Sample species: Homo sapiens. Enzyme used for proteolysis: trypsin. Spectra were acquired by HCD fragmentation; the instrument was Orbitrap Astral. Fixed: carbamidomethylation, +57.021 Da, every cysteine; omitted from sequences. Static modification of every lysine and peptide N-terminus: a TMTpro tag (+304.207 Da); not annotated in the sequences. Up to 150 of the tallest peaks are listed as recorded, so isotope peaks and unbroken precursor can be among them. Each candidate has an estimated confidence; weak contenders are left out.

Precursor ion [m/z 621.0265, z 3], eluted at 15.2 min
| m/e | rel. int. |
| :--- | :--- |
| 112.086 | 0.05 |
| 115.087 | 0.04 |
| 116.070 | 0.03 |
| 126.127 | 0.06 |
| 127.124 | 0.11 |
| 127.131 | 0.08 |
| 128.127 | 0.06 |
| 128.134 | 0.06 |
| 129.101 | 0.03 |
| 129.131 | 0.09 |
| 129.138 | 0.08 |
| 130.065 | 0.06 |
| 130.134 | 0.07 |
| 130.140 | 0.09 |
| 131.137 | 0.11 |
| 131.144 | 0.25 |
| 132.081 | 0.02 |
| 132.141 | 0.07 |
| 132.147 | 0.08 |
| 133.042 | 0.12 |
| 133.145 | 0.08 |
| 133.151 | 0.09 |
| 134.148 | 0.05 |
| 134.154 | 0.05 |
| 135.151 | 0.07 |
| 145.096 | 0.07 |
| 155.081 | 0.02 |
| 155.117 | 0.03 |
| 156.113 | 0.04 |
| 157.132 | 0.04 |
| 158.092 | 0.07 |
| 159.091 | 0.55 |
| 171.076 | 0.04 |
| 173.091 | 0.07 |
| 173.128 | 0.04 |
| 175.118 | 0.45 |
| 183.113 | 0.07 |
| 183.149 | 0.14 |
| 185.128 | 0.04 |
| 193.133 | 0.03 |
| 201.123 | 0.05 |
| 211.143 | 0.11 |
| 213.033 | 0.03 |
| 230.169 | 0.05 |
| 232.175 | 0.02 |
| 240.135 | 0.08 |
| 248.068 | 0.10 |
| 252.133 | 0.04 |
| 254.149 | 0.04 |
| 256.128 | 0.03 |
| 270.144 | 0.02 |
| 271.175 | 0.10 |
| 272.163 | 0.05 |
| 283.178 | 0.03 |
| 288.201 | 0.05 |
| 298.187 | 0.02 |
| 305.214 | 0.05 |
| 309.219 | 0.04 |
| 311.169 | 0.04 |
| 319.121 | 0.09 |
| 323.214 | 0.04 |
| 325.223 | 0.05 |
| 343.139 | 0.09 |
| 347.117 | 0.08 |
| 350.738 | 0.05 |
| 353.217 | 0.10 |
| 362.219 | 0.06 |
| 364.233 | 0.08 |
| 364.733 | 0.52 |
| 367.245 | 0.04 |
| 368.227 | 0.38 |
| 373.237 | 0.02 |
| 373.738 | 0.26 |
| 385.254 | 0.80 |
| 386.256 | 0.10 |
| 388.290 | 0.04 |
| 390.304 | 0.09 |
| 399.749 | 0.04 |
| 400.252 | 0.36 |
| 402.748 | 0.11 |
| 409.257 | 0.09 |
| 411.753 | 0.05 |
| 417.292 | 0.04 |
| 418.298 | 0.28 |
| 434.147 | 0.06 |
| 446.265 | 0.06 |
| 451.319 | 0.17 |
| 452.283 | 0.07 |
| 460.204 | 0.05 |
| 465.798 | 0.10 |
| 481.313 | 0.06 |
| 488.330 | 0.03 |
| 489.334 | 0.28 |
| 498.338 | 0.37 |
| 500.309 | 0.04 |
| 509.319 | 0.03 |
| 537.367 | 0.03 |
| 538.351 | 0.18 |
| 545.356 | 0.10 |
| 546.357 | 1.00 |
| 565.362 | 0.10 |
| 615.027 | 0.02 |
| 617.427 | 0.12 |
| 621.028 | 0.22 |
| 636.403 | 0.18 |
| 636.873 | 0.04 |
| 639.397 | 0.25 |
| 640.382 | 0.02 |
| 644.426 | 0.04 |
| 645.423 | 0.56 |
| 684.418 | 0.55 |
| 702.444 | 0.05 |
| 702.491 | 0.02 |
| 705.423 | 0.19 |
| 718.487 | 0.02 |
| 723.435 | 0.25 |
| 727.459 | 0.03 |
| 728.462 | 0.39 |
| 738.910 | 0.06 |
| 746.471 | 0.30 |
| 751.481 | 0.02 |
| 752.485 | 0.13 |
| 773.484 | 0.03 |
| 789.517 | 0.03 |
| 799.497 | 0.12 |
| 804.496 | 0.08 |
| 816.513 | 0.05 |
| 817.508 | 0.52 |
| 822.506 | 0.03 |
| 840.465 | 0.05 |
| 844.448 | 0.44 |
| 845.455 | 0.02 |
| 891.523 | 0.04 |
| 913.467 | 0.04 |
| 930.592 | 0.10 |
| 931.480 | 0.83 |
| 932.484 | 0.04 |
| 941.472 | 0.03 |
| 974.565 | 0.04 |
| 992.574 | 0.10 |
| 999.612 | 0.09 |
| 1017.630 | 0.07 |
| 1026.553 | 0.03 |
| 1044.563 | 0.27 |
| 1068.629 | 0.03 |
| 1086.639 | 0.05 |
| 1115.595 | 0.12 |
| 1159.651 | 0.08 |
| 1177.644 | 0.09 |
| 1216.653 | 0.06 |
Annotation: 175.118 (y1 +R) | 288.201 (y2 +L) | 385.254 (y3 +P) | 193.133 (y3++) | 498.338 (y4 +L) | 684.418 (y5 +W) | 844.448 (y6 +C) | 931.480 (y7 +S) | 1044.563 (y8 +L) | 1115.595 (y9 +A) | 1216.653 (y10 +T) | 418.298 (b1 +L) | 489.334 (b2 +A) | 546.357 (b3 +G) | 645.423 (b4 +V) | 746.471 (b5 +T) | 817.508 (b6 +A) | 930.592 (b7 +L) | 1017.630 (b8 +S) | 1177.644 (b9 +C) | 158.092 (y1-NH3) | 271.175 (y2-NH3) | 367.245 (y3-H2O) | 368.227 (y3-NH3) | 481.313 (y4-NH3) | 913.467 (y7-H2O) | 1026.553 (y8-H2O) | 728.462 (b5-H2O) | 799.497 (b6-H2O) | 999.612 (b8-H2O) | 1159.651 (b9-H2O) | 390.304 (a1) | 617.427 (a4) | 789.517 (a6) | 615.027 (precursor-H2O+++) | 621.028 (precursor+++) | 145.096 (internal TA-CO) | 155.081 (internal TA-H2O) | 157.132 (internal AL-CO) | 173.091 (internal TA) | 173.128 (internal VT-CO) | 183.113 (internal VT-H2O) | 183.149 (internal LP-CO) | 185.128 (internal AL) | 201.123 (internal VT) | 211.143 (internal LP) | 248.068 (internal SC) | 319.121 (internal CW-CO) | 347.117 (internal CW) | 434.147 (internal SCW) | 112.086 (imm. R-NH3) | 133.042 (imm. C(cam)) | 159.091 (imm. W) | 305.214 (cleaved tag) | 126.127 (tag reporter) | 127.124 (tag reporter) | 127.131 (tag reporter) | 128.127 (tag reporter) | 128.134 (tag reporter) | 129.131 (tag reporter) | 129.138 (tag reporter) | 130.134 (tag reporter) | 130.140 (tag reporter) | 131.137 (tag reporter) | 131.144 (tag reporter) | 132.141 (tag reporter) | 132.147 (tag reporter) | 133.145 (tag reporter) | 133.151 (tag reporter) | 134.148 (tag reporter) | 134.154 (tag reporter) | 135.151 (tag reporter) | 386.256 (y3 isotope) | 845.455 (y6 isotope) | 932.484 (y7 isotope)
Possible identities:
#1 LAGVTALSCWLPLR: 99%
Chemical formula: C79[13C]7H142N20[15N]2O21S | Theoretical neutral mass: 1860.0616 Da | Mass error: -2.1 ppm | Matched intensity: 69% | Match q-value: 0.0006 | Residues the ladder does not order: none
Further peaks fit a co-eluting peptide: FLASVSTVLTSK (3+), giving 451.319 (y1) | 538.351 (y2) | 565.362 (b2) | 636.403 (b3) | 639.397 (y3) | 723.435 (b4) | 752.485 (y4) | 822.506 (b5)